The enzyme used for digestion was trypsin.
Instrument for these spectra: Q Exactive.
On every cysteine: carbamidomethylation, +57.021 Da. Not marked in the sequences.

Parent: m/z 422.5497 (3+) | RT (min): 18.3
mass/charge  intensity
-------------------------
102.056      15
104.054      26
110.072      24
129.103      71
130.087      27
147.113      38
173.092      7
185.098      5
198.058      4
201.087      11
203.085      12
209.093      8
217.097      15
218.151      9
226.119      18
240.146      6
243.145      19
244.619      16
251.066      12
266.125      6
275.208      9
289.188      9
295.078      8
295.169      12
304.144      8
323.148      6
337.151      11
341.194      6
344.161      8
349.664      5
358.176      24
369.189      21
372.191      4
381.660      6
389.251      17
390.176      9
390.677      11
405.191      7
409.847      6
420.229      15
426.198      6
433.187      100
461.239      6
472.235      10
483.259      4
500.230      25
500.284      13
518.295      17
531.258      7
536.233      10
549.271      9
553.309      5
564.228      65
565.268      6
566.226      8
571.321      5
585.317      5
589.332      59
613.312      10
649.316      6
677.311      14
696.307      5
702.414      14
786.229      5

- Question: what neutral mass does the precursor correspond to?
  Result 1264.627 Da; calc: (m/z − 1.00728) × 3.

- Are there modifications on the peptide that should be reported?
  Yes. Modification entry: oxidation on M2.

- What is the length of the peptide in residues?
  Peptide length = 10 residues.

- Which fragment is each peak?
  433.187 is b3 | 129.103 is y1-H2O | 564.228 is b4 | 589.332 is y5 | 147.113 is y1 | 130.087 is y1-NH3 | 104.054 is imm. M | 500.230 is b4-CH4SO | 369.189 is b3-CH4SO | 243.145 is internal NK | 518.295 is y4 | 389.251 is y3 | 102.056 is imm. E | 217.097 is b3(2+) | 702.414 is y6 | 677.311 is b5 | 500.284 is y4-H2O | 295.169 is y5(2+) | 201.087 is internal AE | 613.312 is b5-CH4SO | 536.233 is a4 | 275.208 is y2 | 304.144 is b2 | 405.191 is a3 | 173.092 is internal AE-CO | 649.316 is a5 | 240.146 is b2-CH4SO | 571.321 is y5-H2O | 372.191 is internal ENK

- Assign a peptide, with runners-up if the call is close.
    RM[+15.9949]EMLAENKK: 99%